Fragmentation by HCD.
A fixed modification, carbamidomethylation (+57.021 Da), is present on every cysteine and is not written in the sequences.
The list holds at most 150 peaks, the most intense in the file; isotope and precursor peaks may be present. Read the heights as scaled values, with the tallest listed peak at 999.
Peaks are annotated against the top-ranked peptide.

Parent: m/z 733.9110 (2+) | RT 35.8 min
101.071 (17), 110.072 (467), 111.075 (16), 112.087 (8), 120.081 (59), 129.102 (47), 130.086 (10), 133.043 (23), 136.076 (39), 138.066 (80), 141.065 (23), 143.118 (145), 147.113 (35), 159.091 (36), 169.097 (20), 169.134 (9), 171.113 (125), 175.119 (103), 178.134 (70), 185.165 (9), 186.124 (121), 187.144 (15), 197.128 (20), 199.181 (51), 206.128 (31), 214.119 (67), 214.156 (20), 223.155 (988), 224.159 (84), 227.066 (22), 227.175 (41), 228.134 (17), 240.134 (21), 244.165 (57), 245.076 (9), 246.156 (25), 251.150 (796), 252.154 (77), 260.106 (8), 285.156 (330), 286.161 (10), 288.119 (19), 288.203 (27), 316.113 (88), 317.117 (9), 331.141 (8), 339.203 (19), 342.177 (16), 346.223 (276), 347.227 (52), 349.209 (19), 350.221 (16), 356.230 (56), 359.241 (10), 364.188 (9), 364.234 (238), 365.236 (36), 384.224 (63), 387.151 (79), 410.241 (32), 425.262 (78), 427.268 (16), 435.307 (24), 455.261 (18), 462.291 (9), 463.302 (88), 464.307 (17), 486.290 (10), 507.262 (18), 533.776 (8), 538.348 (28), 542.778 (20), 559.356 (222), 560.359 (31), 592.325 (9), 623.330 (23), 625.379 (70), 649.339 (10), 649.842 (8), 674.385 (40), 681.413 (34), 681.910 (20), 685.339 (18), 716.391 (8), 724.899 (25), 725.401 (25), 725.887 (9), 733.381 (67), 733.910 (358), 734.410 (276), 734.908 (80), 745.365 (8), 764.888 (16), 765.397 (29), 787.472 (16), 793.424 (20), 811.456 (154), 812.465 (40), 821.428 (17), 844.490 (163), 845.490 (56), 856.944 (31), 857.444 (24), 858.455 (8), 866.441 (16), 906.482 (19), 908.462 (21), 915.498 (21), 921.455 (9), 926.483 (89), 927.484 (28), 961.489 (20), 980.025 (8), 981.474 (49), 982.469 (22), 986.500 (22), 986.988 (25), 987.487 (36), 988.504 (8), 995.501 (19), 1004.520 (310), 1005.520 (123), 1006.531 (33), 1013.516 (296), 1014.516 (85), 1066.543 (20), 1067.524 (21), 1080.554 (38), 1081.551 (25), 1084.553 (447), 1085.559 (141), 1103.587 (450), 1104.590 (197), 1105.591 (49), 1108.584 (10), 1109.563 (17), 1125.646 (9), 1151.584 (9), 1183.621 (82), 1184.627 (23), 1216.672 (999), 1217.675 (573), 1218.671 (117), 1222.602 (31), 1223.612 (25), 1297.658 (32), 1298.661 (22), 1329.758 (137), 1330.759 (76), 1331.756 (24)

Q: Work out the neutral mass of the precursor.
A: 1465.807 Da = 2 × (m/z − 1.00728).

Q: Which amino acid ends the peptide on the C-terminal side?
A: Arginine, i.e. R.

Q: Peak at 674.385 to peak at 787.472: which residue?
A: For a gap of 113.087, the match is leucine or isoleucine (L/I), with residue mass 113.084.

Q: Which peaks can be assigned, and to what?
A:
m/z 110.072: imm(H)
m/z 111.075: imm(H) M+1
m/z 112.087: imm(R-NH3)
m/z 133.043: imm(C(cam))
m/z 143.118: internal-GL-CO
m/z 171.113: internal-GL
m/z 175.119: y1
m/z 199.181: internal-II-CO
m/z 223.155: a2
m/z 224.159: a2 M+1
m/z 227.175: internal-II
m/z 246.156: y2
m/z 251.150: b2
m/z 252.154: b2 M+1
m/z 260.106: internal-VC
m/z 331.141: internal-CGL
m/z 346.223: b3-H2O
m/z 347.227: b3-H2O M+1
m/z 359.241: y3
m/z 364.234: b3
m/z 365.236: b3 M+1
m/z 435.307: a4
m/z 463.302: b4
m/z 464.307: b4 M+1
m/z 559.356: y5
m/z 560.359: y5 M+1
m/z 623.330: b5
m/z 674.385: y6
m/z 724.899: parent-H2O²⁺
m/z 725.401: parent-H2O²⁺ M+1
m/z 733.910: parent²⁺
m/z 734.410: parent²⁺ M+1
m/z 734.908: parent²⁺ M+2
m/z 787.472: y7
m/z 844.490: y8
m/z 845.490: y8 M+1
m/z 908.462: b8
m/z 986.500: y9-H2O
m/z 987.487: y9-NH3
m/z 995.501: b9
m/z 1004.520: y9
m/z 1005.520: y9 M+1
m/z 1006.531: y9 M+2
m/z 1103.587: y10
m/z 1104.590: y10 M+1
m/z 1105.591: y10 M+2
m/z 1108.584: b10
m/z 1216.672: y11
m/z 1217.675: y11 M+1
m/z 1218.671: y11 M+2
m/z 1329.758: y12
m/z 1330.759: y12 M+1
m/z 1331.756: y12 M+2

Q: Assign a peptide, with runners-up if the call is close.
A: {"HIIVCGLDSIIAR": "firm, 99%"}

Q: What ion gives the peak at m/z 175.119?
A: m/z: 175.119 | Ion: y1 | Description: the last residue (R), charge 1+

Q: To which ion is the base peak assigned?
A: Ion y11 is the peak at m/z 1216.672: the last 11 residues (IVCGLDSIIAR), charge 1+.

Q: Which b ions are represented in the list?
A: b2, b3, b4, b5, b8, b9 and b10.

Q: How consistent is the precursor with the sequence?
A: The error is 0.0 ppm relative to the theoretical m/z of 733.9110.